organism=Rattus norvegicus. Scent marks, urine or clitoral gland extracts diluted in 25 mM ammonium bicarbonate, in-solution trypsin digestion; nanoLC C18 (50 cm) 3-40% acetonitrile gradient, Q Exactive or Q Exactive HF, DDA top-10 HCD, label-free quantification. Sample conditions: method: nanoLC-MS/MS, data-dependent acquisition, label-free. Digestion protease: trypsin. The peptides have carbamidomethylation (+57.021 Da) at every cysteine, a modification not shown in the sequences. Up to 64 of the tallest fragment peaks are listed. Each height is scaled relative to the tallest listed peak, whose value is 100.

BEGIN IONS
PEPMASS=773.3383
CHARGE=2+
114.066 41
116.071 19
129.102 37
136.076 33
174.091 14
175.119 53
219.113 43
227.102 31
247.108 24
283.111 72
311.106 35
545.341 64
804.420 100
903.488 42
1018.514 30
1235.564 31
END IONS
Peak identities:
y1 +R 175.119
y5 545.341
y8 +GSD 804.420
y9 +V 903.488
y10 +D 1018.514
y12 +GC 1235.564
b2 +M[Oxidation]Y 311.106
b2-CH4SO 247.108
a2 283.111
imm. Y 136.076
Peptide: M[Oxidation]YGCDVGSDGSLLR
Certainty: probable
Modifications: oxidation on M1 | Formula: C62H100N18O24S2 | Calculated mass: 1544.6599 Da | Share of listed intensity explained: 72% | Cleavages seen: 6 of 13